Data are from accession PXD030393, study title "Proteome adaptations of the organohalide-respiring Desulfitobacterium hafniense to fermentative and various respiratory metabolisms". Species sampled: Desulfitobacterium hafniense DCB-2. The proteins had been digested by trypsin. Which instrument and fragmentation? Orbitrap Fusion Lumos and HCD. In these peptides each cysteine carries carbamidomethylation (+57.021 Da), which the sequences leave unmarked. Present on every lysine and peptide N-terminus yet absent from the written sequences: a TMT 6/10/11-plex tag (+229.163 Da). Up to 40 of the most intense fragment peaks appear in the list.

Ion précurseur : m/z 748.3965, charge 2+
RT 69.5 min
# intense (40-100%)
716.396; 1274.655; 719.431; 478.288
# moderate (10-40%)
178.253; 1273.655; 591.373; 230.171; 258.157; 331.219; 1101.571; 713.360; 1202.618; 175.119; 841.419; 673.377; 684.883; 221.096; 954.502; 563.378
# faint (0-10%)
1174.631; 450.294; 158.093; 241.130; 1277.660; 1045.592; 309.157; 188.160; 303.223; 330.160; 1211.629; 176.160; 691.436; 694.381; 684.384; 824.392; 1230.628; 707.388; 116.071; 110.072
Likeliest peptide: TFIQPTQEM[+15.9949]R, 99%
Elemental formula: C62[13C]4H107N16[15N]O20S
Theoretical neutral mass: 1494.7704 Da
Mass error: +5.4 ppm
Explained intensity: 62%
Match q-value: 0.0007
Protein's organism: Desulfitobacterium hafniense
Measured neutral mass: 1494.778 Da
Peaks accounted for: 175.119 y1 | 331.219 b1 | 478.288 b2 | 591.373 b3 | 719.431 b4 | 1045.592 b7 | 1174.631 b8 | 158.093 y1-NH3 | 258.157 y2-CH4SO | 713.360 y6-CH4SO | 841.419 y7-CH4SO | 954.502 y8-CH4SO | 1101.571 y9-CH4SO | 303.223 a1 | 450.294 a2 | 563.378 a3 | 691.436 a4 | 716.396 p-CH4SO++ | 230.171 cleaved tag